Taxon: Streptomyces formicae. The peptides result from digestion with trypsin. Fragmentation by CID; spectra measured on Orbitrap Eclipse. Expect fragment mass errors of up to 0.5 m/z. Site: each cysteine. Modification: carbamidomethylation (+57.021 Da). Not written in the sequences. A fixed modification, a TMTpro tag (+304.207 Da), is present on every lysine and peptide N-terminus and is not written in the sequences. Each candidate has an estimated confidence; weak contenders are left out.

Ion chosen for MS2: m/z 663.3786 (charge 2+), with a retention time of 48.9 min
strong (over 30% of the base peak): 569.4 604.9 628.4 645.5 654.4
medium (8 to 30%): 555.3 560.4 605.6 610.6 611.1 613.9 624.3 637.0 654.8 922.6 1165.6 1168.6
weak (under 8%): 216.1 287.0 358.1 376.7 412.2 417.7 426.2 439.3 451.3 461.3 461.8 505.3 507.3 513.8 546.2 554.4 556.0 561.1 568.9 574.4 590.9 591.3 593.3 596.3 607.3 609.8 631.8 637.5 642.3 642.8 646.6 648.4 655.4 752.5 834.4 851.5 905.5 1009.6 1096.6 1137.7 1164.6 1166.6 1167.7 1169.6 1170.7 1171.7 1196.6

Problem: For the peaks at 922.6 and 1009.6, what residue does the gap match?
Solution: Delta = 87.0; match: serine (S) (residue mass 87.0).

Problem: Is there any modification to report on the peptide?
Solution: No modification to report.

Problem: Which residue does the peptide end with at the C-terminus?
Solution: Residue: valine (V).

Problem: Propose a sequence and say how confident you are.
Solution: RGAYVASQAV
Estimated confidence: high, 99%
Also possible: nothing close

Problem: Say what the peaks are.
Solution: 604.9 -> b9^2; 569.4 -> b8^2; 654.4 -> parent-18^2; 560.4 -> b8-18^2; 922.6 -> b6; 1009.6 -> b7; 851.5 -> b5; 1137.7 -> b8; 752.5 -> b4; 905.5 -> b6-17